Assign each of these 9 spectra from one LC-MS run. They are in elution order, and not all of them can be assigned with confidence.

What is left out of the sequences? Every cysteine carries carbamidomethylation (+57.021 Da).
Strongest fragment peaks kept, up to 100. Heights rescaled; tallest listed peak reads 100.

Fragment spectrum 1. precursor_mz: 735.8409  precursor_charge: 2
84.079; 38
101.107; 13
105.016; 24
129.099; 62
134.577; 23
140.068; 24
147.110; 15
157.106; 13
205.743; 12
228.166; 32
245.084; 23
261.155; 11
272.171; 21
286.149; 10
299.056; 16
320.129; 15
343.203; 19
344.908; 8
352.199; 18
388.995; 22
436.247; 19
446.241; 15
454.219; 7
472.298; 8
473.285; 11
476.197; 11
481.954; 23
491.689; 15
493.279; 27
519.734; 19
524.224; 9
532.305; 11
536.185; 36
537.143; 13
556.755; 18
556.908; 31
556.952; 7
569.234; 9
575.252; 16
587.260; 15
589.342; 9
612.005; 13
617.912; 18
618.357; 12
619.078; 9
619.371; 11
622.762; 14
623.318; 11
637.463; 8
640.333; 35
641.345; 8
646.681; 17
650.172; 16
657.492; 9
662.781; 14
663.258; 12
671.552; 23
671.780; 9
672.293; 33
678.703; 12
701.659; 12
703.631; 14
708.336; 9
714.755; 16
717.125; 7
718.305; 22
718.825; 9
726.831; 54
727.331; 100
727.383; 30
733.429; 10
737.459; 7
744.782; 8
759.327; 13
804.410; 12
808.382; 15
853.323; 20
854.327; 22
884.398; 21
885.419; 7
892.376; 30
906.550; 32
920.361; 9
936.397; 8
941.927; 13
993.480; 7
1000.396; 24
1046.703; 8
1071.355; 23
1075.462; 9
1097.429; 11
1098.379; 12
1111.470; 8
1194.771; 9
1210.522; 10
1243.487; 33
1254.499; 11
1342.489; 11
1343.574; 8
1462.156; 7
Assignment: KVDEDEDFPLNK plus a sodium ion in place of a proton (+21.982 Da), site not determined (probable, 90%)
Protein's organism: Haloferax mediterranei
Peaks accounted for: 727.331 is prec-NH3(2+), 726.831 is prec-H2O(2+), 84.079 is imm. K-NH3, 1243.487 is y10, 228.166 is b2, 1000.396 is b8, 854.327 is b7 13C, 884.398 is y7, 853.323 is b7, 343.203 is b3, 491.689 is b8-H2O(2+), 587.260 is b5, 147.110 is y1, 662.781 is b11(2+), 101.107 is a1, 618.357 is y5, 261.155 is y2, 1097.429 is b9, 1210.522 is b10, 671.780 is y11(2+), 1111.470 is y9-NH3, 454.219 is b4-H2O

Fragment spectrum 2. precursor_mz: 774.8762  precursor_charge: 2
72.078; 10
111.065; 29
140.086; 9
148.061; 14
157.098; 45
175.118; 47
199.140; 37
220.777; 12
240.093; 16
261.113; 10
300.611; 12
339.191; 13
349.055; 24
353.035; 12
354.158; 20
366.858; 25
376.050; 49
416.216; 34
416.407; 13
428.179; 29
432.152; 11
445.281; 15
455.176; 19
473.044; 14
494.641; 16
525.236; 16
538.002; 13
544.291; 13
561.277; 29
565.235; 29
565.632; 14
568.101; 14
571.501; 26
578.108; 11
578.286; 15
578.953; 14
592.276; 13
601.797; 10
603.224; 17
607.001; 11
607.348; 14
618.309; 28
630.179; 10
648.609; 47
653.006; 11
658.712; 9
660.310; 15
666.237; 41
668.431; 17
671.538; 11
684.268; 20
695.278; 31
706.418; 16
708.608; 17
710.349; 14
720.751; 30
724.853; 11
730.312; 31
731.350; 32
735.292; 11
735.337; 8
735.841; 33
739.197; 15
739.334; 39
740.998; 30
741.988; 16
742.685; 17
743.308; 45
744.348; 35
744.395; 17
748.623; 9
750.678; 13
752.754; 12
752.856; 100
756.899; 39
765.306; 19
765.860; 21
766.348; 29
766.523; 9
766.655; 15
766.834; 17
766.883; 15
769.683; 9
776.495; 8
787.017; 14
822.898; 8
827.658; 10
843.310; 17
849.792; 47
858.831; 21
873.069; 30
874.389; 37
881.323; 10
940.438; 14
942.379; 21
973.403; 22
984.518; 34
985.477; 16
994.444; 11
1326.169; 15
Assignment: (+26)-TGENHYDVYVVAR (possible, 40%)
Peaks accounted for: 175.118 is y1, 157.098 is a2, 984.518 is y8, 428.179 is b4, 561.277 is y9(2+), 565.235 is b5, 766.348 is prec-NH3(2+), 618.309 is y10(2+), 942.379 is b8, 765.860 is prec-H2O(2+), 843.310 is b7, 706.418 is y6, 607.348 is y5, 72.078 is imm. V

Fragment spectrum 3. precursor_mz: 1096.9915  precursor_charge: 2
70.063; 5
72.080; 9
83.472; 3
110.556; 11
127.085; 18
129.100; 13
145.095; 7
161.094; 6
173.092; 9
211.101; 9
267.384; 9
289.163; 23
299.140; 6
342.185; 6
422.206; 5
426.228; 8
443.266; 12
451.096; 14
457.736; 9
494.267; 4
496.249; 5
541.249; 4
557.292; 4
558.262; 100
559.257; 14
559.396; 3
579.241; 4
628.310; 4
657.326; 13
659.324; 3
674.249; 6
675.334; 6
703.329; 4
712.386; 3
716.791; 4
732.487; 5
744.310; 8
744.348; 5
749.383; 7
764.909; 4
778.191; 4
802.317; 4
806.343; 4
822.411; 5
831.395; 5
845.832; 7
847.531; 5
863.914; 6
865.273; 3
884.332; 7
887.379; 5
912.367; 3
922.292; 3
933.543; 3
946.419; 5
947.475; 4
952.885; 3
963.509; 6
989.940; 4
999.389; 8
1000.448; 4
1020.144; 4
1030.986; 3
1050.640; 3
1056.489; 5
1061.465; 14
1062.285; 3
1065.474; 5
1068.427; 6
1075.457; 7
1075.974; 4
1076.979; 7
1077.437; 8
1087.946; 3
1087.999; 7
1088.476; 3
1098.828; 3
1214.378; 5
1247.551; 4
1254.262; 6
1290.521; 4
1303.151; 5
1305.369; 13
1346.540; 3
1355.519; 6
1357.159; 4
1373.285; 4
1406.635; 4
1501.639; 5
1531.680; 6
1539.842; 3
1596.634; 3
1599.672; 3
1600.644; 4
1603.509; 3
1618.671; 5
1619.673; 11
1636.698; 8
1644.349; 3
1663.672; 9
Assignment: TAVK(carb)SYFEM(ox)MDSSVPGDNR (unlikely, 25%); or TAVK(carb)SYFEMM(ox)DSSVPGDNR (unlikely, 15%)
Positional isomers that this scan does not fully resolve.
Peaks accounted for, assuming the first: 558.262 is y5, 289.163 is y2, 657.326 is y6, 443.266 is b4, 72.080 is imm. V, 173.092 is b2, 1663.672 is y14, 426.228 is b4-NH3, 145.095 is a2, 1087.999 is prec-H2O(2+), 675.334 is b6-H2O, 831.395 is y8, 946.419 is y9, 822.411 is b7-H2O, 422.206 is int K(carb)SY, 1618.671 is b14-NH3, 70.063 is imm. P, 1247.551 is b10, 716.791 is b12-NH3(2+), 952.885 is y16-NH3(2+), 1088.476 is prec-NH3(2+), 1599.672 is y14-CH4SO

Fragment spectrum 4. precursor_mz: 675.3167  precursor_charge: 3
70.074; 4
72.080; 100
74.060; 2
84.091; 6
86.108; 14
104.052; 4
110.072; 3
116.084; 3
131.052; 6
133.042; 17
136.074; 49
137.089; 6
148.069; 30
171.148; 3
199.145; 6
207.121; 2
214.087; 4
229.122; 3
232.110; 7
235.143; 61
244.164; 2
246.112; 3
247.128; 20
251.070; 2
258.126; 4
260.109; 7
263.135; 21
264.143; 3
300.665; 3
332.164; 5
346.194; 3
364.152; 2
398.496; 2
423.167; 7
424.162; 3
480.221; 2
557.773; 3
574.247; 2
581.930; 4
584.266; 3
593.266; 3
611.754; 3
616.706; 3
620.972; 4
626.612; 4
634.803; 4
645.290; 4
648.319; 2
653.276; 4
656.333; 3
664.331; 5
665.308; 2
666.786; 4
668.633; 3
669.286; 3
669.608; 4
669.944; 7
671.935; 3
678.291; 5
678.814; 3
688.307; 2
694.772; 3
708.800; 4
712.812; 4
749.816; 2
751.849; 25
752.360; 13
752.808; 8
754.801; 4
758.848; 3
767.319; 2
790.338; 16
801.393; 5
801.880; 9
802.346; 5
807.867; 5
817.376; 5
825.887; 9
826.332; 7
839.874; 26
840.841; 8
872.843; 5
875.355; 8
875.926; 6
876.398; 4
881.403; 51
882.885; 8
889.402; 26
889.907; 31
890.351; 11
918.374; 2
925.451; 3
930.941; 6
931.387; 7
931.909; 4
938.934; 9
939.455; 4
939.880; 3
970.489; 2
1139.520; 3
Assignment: YVCVPHEQLGMVGAVVVE, carrying a calcium ion in place of two protons (+37.947 Da) at an undetermined site (possible, 40%)
Peaks accounted for: 72.080 is imm. V, 235.143 is a2, 881.403 is y16(2+), 136.074 is imm. Y, 889.907 is b16(2+) 13C, 889.402 is b16(2+), 839.874 is b15(2+), 751.849 is y14(2+), 263.135 is b2, 247.128 is y2, 133.042 is imm. C(cam), 790.338 is b14(2+), 938.934 is b17(2+), 423.167 is b3, 930.941 is y17(2+), 199.145 is int VV, 801.393 is y15(2+), 104.052 is imm. M, 229.122 is y2-H2O, 171.148 is int VV-CO, 110.072 is imm. H, 346.194 is y3

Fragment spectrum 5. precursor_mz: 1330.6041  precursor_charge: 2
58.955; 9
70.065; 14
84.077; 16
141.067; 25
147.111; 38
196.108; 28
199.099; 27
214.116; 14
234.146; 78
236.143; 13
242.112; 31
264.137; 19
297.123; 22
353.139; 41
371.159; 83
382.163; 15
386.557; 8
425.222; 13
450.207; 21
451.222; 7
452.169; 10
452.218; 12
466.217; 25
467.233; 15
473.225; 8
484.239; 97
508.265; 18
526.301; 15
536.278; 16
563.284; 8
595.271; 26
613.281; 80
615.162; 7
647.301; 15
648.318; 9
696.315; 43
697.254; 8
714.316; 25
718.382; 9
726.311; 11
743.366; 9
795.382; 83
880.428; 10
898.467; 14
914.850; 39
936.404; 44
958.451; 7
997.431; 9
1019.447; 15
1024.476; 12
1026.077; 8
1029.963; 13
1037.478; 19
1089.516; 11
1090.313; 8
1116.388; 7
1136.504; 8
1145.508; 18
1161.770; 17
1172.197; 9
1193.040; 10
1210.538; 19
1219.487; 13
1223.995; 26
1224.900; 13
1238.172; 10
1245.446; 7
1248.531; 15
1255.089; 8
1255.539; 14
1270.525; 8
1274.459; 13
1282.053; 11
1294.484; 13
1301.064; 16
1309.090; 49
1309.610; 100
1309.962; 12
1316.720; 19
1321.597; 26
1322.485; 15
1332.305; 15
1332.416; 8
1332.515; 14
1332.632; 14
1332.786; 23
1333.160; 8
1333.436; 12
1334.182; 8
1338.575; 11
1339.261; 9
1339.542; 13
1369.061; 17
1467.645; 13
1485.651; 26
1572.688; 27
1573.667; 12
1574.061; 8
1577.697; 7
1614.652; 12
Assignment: (carb)-PTELETVQFSFSDVTGHEYTDSK (probable, 90%)
PTMs: carbamylation on the N-terminus
Calculated monoisotopic mass: 2659.1926 Da
Share of listed intensity explained: 43%
Protein's organism: Haloferax mediterranei
Peaks accounted for: 484.239 is b4, 371.159 is b3, 795.382 is b7-H2O, 613.281 is b5, 234.146 is y2, 936.404 is y8, 696.315 is b6-H2O, 353.139 is b3-H2O, 147.111 is y1, 242.112 is b2, 1572.688 is y14, 1321.597 is prec-H2O(2+), 595.271 is b5-H2O, 1485.651 is y13, 141.067 is b1, 1145.508 is y20(2+), 1248.531 is b22-H2O(2+), 1019.447 is y9-H2O, 214.116 is a2, 70.065 is imm. P, 1467.645 is y13-H2O, 1024.476 is b18(2+), 1338.575 is y12, 473.225 is int TELE, 1136.504 is y10

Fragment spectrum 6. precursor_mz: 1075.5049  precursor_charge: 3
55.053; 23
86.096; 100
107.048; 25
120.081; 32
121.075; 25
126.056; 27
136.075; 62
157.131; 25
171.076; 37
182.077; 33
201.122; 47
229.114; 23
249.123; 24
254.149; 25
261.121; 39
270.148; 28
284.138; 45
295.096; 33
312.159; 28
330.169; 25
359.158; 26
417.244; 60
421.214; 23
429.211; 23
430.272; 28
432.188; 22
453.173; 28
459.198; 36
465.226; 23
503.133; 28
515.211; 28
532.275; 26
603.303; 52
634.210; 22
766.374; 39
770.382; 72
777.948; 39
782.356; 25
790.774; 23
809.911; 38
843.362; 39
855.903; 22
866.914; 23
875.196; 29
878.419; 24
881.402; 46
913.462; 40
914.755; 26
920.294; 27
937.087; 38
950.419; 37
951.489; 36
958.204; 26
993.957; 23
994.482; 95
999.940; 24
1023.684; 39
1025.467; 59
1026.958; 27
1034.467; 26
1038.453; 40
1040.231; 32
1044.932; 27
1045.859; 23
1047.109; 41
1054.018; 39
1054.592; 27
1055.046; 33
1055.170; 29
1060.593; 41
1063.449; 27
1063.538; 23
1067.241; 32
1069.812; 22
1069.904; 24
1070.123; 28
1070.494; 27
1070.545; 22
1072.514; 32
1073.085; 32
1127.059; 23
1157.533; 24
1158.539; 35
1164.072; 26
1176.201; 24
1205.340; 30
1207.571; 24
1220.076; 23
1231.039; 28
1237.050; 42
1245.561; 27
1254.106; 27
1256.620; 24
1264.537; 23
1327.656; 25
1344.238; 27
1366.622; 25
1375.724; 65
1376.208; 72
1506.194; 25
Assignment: ESLYNQAN(deam)QIAHDEAPWVYLDYADELR (possible, 40%); or ESLYNQANQ(deam)IAHDEAPWVYLDYADELR (unlikely, 20%); or ESLYN(deam)QANQIAHDEAPWVYLDYADELR (unlikely, 15%); or ESLYNQ(deam)ANQIAHDEAPWVYLDYADELR (unlikely, 10%)
Positional isomers that this scan does not fully resolve.
Protein's organism: Haloferax mediterranei
Peaks accounted for, assuming the first: 86.096 is imm. L/I, 994.482 is y8, 770.382 is y12(2+), 136.075 is imm. Y, 417.244 is y3, 1025.467 is b18-H2O(2+), 603.303 is y5, 881.402 is y7, 1237.050 is y21-NH3(2+), 843.362 is b15(2+), 766.374 is y6, 453.173 is int AHDE, 312.159 is b3-H2O, 1245.561 is y21(2+), 1034.467 is b18(2+), 532.275 is y4, 1366.622 is y23(2+), 330.169 is b3, 1256.620 is y10, 1157.533 is y9, 1069.812 is prec-NH3(3+)

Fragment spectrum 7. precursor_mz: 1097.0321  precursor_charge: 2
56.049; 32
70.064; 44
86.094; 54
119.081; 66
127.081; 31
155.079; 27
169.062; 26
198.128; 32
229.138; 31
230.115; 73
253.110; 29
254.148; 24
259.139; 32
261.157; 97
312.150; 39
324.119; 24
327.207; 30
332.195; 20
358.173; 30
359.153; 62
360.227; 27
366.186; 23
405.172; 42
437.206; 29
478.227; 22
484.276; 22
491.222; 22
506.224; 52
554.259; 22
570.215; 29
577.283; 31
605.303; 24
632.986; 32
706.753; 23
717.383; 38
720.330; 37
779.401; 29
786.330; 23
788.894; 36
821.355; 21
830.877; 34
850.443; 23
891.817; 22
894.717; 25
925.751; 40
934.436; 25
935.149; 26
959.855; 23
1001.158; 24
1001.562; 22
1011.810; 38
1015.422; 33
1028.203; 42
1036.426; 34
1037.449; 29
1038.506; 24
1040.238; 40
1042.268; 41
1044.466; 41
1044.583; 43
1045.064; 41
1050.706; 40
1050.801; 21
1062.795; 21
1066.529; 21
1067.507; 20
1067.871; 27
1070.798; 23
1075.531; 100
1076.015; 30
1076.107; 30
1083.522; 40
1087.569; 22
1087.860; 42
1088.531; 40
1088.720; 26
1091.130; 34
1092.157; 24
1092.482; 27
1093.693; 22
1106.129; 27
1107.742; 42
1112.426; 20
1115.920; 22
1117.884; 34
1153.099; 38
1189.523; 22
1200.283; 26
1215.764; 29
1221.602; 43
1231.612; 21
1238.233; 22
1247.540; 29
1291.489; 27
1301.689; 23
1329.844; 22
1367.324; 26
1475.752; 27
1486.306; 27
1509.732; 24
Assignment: TQEFVDELDDK(carb)LDEIVNK (probable, 90%)
PTMs: carbamylation on K11
Calculated monoisotopic mass: 2192.0485 Da
Share of listed intensity explained: 17%
Protein's organism: Haloferax mediterranei
Peaks accounted for: 261.157 is y2, 230.115 is b2, 359.153 is b3, 86.094 is imm. L/I, 506.224 is b4, 1088.531 is prec-NH3(2+), 717.383 is y6, 720.330 is b6, 360.227 is y3, 605.303 is b5, 1001.562 is y8, 1231.612 is y10

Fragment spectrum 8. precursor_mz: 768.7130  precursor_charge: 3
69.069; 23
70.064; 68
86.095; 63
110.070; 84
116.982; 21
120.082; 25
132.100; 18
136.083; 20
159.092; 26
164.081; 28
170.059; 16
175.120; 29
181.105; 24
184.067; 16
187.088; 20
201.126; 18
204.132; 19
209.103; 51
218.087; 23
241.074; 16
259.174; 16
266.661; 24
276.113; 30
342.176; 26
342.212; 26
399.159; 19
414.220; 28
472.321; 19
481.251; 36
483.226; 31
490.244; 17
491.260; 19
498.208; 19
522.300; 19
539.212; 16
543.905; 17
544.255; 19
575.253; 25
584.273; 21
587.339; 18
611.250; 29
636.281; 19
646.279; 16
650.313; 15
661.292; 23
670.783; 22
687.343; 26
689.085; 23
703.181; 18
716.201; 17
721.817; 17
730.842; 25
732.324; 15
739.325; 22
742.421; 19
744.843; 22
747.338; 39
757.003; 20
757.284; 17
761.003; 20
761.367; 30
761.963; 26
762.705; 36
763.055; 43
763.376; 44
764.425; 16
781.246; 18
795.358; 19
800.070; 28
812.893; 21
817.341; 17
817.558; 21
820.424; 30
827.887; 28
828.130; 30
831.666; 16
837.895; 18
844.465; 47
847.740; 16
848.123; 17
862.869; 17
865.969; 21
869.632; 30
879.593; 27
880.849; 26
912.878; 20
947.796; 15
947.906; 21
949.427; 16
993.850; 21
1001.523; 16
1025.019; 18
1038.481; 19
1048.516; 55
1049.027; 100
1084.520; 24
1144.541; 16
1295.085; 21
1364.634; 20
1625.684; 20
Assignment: HATLVELPFEEGDWADAILR + a sodium ion in place of a proton (+21.982 Da) (site open) (unlikely, 35%)
Peaks accounted for: 110.070 is imm. H, 70.064 is imm. P, 86.095 is imm. L/I, 1048.516 is y18(2+), 209.103 is b2, 844.465 is y7, 762.705 is prec-H2O(3+), 175.120 is y1, 414.220 is y7-NH3(2+), 159.092 is imm. W, 120.082 is imm. F, 730.842 is b13(2+), 181.105 is a2, 584.273 is y10(2+), 1038.481 is y9, 472.321 is y4, 522.300 is b5, 764.425 is b7

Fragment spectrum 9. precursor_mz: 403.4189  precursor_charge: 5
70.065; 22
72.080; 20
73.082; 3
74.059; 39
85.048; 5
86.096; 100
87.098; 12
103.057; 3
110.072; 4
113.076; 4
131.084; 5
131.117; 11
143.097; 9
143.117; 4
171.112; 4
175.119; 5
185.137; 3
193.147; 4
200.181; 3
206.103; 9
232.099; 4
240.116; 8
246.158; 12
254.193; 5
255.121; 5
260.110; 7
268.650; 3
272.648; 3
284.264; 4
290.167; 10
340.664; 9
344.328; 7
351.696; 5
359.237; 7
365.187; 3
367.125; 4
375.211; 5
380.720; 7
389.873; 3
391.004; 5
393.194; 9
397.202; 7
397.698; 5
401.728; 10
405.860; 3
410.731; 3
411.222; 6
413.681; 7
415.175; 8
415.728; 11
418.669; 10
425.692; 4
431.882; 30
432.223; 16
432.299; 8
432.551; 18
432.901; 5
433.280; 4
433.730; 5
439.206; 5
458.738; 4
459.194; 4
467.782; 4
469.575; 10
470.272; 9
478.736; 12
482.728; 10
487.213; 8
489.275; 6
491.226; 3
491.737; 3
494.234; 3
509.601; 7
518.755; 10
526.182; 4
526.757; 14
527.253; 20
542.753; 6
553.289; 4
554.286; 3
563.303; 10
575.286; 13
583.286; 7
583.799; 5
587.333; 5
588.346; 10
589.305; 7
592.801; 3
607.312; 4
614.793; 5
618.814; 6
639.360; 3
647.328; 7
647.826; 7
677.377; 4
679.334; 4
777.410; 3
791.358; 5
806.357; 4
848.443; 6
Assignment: TPHGTLLGALADVAAVELAR, carrying a potassium ion in place of a proton (+37.956 Da) at an undetermined site (possible, 40%)
Peaks accounted for: 86.096 is imm. L/I, 74.059 is a1, 70.065 is imm. P, 72.080 is imm. V, 526.757 is y10(2+), 246.158 is y2, 415.728 is b9-H2O(2+), 482.728 is y9-NH3(2+), 470.272 is y4-H2O, 393.194 is b4, 647.826 is y13(2+) 13C, 647.328 is y13(2+), 589.305 is b6-H2O, 359.237 is y3, 848.443 is b9, 618.814 is y12(2+), 351.696 is b7-H2O(2+), 175.119 is y1, 171.112 is a2, 110.072 is imm. H, 607.312 is b6, 494.234 is b5, 777.410 is b8

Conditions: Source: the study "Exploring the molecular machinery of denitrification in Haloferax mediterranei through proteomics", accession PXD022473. Organism of origin: Haloferax mediterranei ATCC 33500. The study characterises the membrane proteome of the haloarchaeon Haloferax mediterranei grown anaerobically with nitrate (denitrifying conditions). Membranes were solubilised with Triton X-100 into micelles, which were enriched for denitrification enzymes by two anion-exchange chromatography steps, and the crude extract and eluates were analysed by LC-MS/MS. The sample: strain: R-4 (ATCC 33500); material: membrane fraction (detergent micelles); genotype: wild type; treatment: anaerobic with 50 mM nitrate (denitrifying); time: 6 days anaerobic incubation; medium: 20% salt water with 0.5% yeast extract; extract: Triton X-100 solubilised membrane proteins; method: reversed-phase peptide LC, positive ESI QTOF, Auto MS/MS. The protease used was trypsin. Fragmentation by CID.